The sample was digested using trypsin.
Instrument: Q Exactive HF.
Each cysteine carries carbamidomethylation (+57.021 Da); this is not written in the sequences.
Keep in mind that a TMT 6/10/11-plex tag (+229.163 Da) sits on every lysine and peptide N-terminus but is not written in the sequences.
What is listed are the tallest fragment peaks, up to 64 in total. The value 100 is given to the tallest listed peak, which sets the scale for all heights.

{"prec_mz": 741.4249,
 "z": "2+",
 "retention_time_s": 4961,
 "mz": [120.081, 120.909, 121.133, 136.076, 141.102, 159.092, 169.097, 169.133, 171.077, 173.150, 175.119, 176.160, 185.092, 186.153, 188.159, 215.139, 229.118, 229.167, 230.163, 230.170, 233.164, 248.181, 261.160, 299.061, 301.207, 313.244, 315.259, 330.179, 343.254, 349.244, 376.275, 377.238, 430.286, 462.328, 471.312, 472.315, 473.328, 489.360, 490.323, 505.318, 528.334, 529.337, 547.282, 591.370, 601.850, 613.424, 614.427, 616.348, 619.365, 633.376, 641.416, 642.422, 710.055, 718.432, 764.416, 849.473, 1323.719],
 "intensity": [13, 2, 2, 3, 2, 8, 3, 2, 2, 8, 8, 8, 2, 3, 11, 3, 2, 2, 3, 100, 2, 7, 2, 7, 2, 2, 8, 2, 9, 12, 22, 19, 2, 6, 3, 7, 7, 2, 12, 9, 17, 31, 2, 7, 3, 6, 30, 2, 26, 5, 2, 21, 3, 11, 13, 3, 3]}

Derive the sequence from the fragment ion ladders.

Precursor m/z 741.4249 at 2+ works out to 1480.835 Da neutral mass.

y series, C-terminal residue first, counted from water plus a proton (19.018):
y1 376.275: +357.257 = K(+229.16)
y2 505.318: +129.043 = E
y3 633.376: +128.058 = Q
y4 764.416: +131.040 = M
From the last y ion to the intact peptide (MH+): 717.43 = a gap of unknown composition

For the b series, read from the N-terminus and start from a proton (1.007):
b1 377.238: +376.231 = F with the terminal +229.16
b2 490.323: +113.085 = L/I
b3 619.365: +129.042 = E
b4 718.432: +99.067 = V
b5 849.473: +131.041 = M
Delta mass, final b ion to full peptide (MH+ minus water): 614.36 = a gap of unknown composition

The peptide comes out as FLEVMQEK, calculated mass 1480.837 Da. Caveat: nothing in these steps tells L from I.

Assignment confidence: very strong
Fragment ions: 120.081 -> immonium F; 230.170 -> tag ion; 349.244 -> a1; 376.275 -> y1; 377.238 -> b1; 462.328 -> a2; 472.315 -> b2-H2O; 490.323 -> b2; 505.318 -> y2; 591.370 -> a3; 616.348 -> y3-NH3; 619.365 -> b3; 633.376 -> y3; 718.432 -> b4; 764.416 -> y4; 849.473 -> b5